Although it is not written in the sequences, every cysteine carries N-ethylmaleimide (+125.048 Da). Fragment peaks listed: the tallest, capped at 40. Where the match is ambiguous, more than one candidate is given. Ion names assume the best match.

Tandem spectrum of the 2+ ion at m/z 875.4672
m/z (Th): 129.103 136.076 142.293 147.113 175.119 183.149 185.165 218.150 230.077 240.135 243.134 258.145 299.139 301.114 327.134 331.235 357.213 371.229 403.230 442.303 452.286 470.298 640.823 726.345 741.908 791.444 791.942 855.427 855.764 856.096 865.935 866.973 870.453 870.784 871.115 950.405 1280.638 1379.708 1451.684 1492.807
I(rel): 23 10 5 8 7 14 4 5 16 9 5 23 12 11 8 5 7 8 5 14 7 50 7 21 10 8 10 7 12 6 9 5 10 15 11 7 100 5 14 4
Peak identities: 147.113 -> y1, 218.150 -> y2, 331.235 -> y3, 1280.638 -> y12, 640.823 -> y12 2+, 1379.708 -> y13, 258.145 -> b2, 371.229 -> b3, 470.298 -> b4, 129.103 -> y1-H2O, 240.135 -> b2-H2O, 452.286 -> b4-H2O, 442.303 -> a4, 243.134 -> internal-EL
Potential peptides: {"KELVPETTSTFADLAK": "90%"}
Precursor error: +0.1 ppm | Share of listed intensity explained: 52% | Bond coverage: 6 of 15 | Source protein: E3 SUMO-protein ligase RanBP2 (Nup358, A0A0B4K7J2) | Location: 2456-2471 | Organism: Drosophila melanogaster | Observed mass: 1748.920 Da | Order taken from the database: K1-E2, P5-D13

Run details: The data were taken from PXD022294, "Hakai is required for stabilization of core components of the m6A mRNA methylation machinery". The biological material was derived from Drosophila melanogaster. Conditions of this sample: strain: S2R+; material: cells; genotype: control knockdown (lacZ dsRNA). The peptides result from digestion with trypsin. Which instrument and fragmentation? Q Exactive Plus and HCD.